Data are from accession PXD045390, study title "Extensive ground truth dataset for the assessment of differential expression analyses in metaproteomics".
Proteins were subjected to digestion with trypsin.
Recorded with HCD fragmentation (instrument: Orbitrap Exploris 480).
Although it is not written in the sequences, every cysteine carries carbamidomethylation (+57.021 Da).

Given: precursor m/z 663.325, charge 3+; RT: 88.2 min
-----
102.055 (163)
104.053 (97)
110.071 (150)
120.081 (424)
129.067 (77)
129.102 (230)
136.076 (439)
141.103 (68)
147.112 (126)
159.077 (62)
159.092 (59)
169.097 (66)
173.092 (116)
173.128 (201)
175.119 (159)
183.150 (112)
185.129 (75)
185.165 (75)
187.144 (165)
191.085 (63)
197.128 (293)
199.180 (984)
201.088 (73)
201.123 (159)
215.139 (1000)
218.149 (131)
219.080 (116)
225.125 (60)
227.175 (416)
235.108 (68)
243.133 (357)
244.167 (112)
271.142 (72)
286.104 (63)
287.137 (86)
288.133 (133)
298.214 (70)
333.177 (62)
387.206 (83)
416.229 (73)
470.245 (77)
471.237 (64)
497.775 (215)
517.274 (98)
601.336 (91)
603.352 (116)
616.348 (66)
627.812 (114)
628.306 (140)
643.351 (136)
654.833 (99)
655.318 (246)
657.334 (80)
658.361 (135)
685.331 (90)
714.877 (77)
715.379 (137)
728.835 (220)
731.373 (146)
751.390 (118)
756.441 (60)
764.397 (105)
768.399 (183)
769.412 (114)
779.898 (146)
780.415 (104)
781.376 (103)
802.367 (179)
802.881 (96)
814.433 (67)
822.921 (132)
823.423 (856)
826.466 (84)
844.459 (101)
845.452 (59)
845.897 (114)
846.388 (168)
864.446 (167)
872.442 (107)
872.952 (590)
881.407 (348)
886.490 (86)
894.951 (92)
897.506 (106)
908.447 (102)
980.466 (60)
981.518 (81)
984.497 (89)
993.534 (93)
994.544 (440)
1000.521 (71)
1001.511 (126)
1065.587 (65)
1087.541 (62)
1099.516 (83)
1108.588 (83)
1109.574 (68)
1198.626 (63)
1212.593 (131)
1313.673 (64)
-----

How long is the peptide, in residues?
It contains 19 residues.

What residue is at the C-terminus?
Arginine (R).

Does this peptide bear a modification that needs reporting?
Yes, deamidation on N7.

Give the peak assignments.
175.119 y1+, 517.274 y5+, 616.348 y6+, 731.373 y7+, 844.459 y8+, 981.518 y9+, 627.812 y12++, 685.331 y13++, 728.835 y14++, 802.367 y15++, 845.897 y16++, 881.407 y17++, 227.175 b2+, 298.214 b3+, 601.336 b6-H2O+, 199.180 a2+, 657.334 precursor-H2O+++, 102.055 Imm-E, 110.071 Imm-H, 120.081 Imm-F

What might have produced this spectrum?
LIASFSN(deam)GTDHIDVEAAAR, 0.85

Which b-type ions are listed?
b2 and b3.

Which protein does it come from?
Glyoxylate reductase (gyaR1, Q1MN18, Rhizobium johnstonii), residues 75 to 93; number of other genes with the same peptide: 14.

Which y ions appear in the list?
y1, y5, y6, y7, y8, y9, y12, y13, y14, y15, y16 and y17.